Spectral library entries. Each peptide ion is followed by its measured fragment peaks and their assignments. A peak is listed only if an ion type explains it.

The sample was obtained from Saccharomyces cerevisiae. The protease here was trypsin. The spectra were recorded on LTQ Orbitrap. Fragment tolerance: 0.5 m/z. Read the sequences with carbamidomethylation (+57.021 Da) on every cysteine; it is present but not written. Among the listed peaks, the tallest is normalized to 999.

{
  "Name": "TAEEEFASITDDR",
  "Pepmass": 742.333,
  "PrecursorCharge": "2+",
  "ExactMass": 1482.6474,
  "peakList": {"290.2": [115, "y2"], "405.4": [167, "y3"], "431.3": [60, "b4"], "506.2": [615, "y4"], "542.2": [76, "b5-H2O"], "560.2": [119, "b5"], "619.3": [212, "y5"], "656.3": [141, "y11²⁺"], "689.4": [117, "b6-H2O or y6-NH3"], "706.5": [999, "y6"], "733.2": [507, "parent-H2O²⁺"], "759.5": [54, "y7-H2O"], "760.4": [204, "b7-H2O or y7-NH3"], "777.4": [582, "y7"], "847.4": [61, "b8-H2O"], "865.3": [104, "b8"], "924.5": [455, "y8"], "960.4": [291, "b9-H2O"], "978.5": [105, "b9"], "1053.4": [260, "y9"], "1061.5": [91, "b10-H2O"], "1079.6": [99, "b10"], "1182.6": [159, "y10"], "1194.5": [60, "b11"], "1311.5": [49, "y11"]}
}
Chance of being right: 99%

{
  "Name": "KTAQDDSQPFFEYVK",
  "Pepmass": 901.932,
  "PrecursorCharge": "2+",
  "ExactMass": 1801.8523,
  "peakList": {"409.3": [144, "y3"], "526.2": [69, "b5-H2O"], "538.3": [170, "y4"], "624.4": [78, "b11-H2O²⁺"], "641.2": [135, "b6-H2O"], "659.4": [399, "b6"], "660.5": [71, "b6+i"], "685.4": [168, "y5"], "698.0": [114, "b12²⁺"], "746.2": [119, "b7"], "856.4": [168, "b8-H2O"], "874.4": [504, "b8"], "875.4": [208, "b8+i"], "893.2": [931, "parent-H2O²⁺"], "929.4": [999, "y7"], "930.5": [437, "y7+i"], "1118.5": [166, "b10"], "1144.6": [711, "y9"], "1145.5": [372, "y9+i"], "1259.5": [442, "y10"], "1260.7": [250, "y10+i"], "1265.6": [167, "b11"], "1374.5": [283, "y11"], "1375.7": [171, "y11+i"], "1394.5": [275, "b12"], "1395.7": [181, "b12+i"], "1557.6": [155, "b13"], "1558.6": [112, "b13+i"], "1573.6": [208, "y13"], "1574.6": [173, "y13+i"], "1656.7": [230, "b14"], "1674.7": [111, "y14"], "1675.7": [140, "y14+i"]}
}
Chance of being right: 99%